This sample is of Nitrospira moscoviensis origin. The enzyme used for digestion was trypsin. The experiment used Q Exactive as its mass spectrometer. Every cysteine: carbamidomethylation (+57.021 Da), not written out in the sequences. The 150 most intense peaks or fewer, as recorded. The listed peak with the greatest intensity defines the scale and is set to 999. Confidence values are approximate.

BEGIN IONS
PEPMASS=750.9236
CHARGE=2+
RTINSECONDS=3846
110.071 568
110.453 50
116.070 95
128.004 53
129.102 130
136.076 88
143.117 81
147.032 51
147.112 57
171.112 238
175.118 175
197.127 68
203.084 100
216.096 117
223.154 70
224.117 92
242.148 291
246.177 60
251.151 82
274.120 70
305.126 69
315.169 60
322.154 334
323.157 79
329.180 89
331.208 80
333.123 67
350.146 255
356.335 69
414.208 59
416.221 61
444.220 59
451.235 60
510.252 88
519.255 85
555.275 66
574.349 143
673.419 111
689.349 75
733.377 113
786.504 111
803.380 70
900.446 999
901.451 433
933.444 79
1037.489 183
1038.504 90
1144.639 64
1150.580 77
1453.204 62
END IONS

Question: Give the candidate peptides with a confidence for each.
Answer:
  VAAMADGVIVGSAIVK | 99%

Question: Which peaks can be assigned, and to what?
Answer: 129.102 is y1-18, 143.117 is a2, 147.112 is y1, 171.112 is b2, 242.148 is b3, 246.177 is y2, 444.220 is b5, 574.349 is y6, 673.419 is y7, 786.504 is y8